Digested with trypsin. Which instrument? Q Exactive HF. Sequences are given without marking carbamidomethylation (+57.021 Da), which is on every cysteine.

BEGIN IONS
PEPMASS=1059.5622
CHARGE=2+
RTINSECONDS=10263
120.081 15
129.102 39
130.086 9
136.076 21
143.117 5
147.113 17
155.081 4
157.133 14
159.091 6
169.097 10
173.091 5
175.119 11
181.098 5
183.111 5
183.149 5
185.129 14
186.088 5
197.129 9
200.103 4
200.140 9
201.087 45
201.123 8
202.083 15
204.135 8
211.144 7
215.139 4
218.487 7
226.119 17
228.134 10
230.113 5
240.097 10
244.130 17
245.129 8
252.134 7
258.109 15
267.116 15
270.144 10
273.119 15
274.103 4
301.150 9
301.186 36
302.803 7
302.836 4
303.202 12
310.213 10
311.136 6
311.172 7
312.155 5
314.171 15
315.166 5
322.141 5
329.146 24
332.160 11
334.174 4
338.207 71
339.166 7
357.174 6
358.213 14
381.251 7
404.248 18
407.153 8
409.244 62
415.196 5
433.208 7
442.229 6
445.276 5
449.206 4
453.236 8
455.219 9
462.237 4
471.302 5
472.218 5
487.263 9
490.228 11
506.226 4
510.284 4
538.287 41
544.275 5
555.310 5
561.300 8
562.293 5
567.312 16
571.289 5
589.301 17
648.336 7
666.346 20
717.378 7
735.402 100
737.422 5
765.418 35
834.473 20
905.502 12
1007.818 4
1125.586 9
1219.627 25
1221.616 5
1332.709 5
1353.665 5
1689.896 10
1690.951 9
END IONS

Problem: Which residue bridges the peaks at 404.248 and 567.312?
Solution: Taking the difference yields 163.064, in agreement with tyrosine (Y), residue mass 163.063.

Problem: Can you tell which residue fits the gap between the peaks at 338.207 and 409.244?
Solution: Difference 71.037, in line with alanine (A) (residue mass 71.037).

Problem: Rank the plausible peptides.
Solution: [-17.0265]-QLLAEQVLDGYAVPAYTGVK
Confidence: 0.99

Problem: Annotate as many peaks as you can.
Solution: 129.10 is y1-H2O, 130.09 is y1-NH3, 136.08 is Imm-Y, 147.11 is y1, 197.13 is a2, 303.20 is y3, 310.21 is a3, 311.14 is internal-AEQ-H2O, 314.17 is internal-LAE, 322.14 is internal-YTG, 329.15 is internal-AEQ, 332.16 is internal-PAY, 334.17 is internal-YAV, 338.21 is b3, 339.17 is internal-EQV-H2O, 357.17 is internal-EQV, 381.25 is a4, 404.25 is y4, 407.15 is internal-DGYA, 409.24 is b4, 433.21 is internal-PAYT, 442.23 is internal-LAEQ, 449.21 is internal-LDGY, 490.23 is internal-PAYTG, 538.29 is b5, 567.31 is y5, 589.30 is internal-PAYTGV, 648.34 is b6-H2O, 666.35 is b6, 735.40 is y7, 737.42 is a7, 765.42 is b7, 834.47 is y8, 905.50 is y9, 1125.59 is y11